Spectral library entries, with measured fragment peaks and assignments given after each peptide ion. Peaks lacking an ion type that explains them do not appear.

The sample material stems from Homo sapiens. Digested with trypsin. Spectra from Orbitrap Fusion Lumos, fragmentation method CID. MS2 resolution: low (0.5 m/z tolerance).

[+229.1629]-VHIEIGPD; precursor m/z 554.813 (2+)
329.43  999 b(1)
821.58  401 b(5)
878.54  254 b(6)
545.81  213 precursor-H2O^2
708.44  210 b(4)
231.09  160 y(2)
288.18  151 y(3)
401.15  97 y(4)
439.81  97 b(6)^2
466.32  48 b(2)
579.38  44 b(3)
879.61  39 b(6) isotope
530.24  34 y(5)
709.44  21 b(4) isotope
402.01  15 y(4) isotope
822.74  15 b(5) isotope
P(correct): 99%